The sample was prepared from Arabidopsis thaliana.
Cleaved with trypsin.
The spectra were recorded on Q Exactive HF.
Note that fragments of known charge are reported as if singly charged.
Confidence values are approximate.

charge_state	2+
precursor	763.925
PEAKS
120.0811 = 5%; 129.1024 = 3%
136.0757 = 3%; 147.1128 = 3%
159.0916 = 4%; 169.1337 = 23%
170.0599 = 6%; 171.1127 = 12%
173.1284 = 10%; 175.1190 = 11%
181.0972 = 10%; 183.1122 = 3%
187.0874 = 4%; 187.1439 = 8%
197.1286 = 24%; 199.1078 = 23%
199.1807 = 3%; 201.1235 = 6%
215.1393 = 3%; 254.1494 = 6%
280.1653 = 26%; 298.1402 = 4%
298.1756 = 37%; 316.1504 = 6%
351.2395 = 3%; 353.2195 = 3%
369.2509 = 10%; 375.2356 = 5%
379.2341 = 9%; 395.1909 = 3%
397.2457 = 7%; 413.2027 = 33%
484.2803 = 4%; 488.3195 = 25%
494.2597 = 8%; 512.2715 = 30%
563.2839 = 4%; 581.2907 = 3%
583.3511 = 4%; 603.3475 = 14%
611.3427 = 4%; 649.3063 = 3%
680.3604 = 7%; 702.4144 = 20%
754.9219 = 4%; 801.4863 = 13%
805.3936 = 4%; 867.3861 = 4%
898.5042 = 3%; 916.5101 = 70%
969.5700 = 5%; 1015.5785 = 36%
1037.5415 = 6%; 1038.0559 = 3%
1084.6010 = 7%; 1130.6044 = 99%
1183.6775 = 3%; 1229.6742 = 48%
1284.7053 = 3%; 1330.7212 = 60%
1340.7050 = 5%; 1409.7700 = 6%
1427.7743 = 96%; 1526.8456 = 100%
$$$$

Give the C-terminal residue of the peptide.
Arginine, R.

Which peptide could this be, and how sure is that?
VPTVDVS[Formyl]VVDLTVR
Posterior probability: 0.90

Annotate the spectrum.
y1 at 175.1190, y3 at 375.2356, y4 at 488.3195, y5 at 603.3475, y6 at 702.4144, y7 at 801.4863, y8 at 916.5101, y9 at 1015.5785, y10 at 1130.6044, y11 at 1229.6742, y12 at 1330.7212, y13 at 1427.7743, b2 at 197.1286, b3 at 298.1756, b4 at 397.2457, b5 at 512.2715, b6 at 611.3427, y8-H2O at 898.5042, y13-H2O at 1409.7700, b3-H2O at 280.1653, b4-H2O at 379.2341, b5-H2O at 494.2597, a2 at 169.1337, a4 at 369.2509, a5 at 484.2803, prec-H2O++ at 754.9219, prec at 1526.8456, int PT-CO at 171.1127, int TV-CO at 173.1284, int PT-H2O at 181.0972, int TV-H2O at 183.1122, int LT-CO at 187.1439, int PT at 199.1078, int TV at 201.1235, int LT at 215.1393, int TVD-H2O at 298.1402, int TVD at 316.1504, int PTVD at 413.2027

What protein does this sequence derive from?
Glyceraldehyde-3-phosphate dehydrogenase GAPC2, cytosolic (GAPC2, Q9FX54), residues 239 to 252; it is shared, with other genes numbering 6.

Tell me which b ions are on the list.
b2, b3, b4, b5 and b6.

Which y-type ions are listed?
y1, y3, y4, y5, y6, y7, y8, y9, y10, y11, y12 and y13.